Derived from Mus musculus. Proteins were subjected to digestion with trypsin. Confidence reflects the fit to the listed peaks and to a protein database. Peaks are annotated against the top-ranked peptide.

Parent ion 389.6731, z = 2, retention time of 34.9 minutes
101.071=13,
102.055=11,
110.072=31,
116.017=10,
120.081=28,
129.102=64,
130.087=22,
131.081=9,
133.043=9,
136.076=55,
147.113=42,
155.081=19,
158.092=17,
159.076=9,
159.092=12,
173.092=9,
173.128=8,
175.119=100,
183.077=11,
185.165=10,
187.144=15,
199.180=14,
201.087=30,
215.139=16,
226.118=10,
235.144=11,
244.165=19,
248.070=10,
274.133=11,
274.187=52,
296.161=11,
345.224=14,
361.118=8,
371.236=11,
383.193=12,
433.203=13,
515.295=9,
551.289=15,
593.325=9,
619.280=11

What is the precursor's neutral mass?
It comes to 777.332 Da, via (m/z − 1.00728) × 2.

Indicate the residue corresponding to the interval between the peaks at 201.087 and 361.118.
Taking the difference yields 160.031, in agreement with cysteine (C) with carbamidomethylation, residue mass 160.031.

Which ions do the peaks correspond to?
m/z 147.113: y1
m/z 244.165: y2
m/z 201.087: b2
m/z 361.118: b3
m/z 129.102: y1-H2O
m/z 130.087: y1-NH3
m/z 183.077: b2-H2O
m/z 102.055: a1
m/z 173.092: a2
m/z 133.043: imm(C(cam))

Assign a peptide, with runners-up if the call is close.
EAC[Carbamidomethyl]SSPK (confidence 90%)

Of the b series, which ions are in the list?
b2 and b3.

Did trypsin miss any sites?
Count: 0.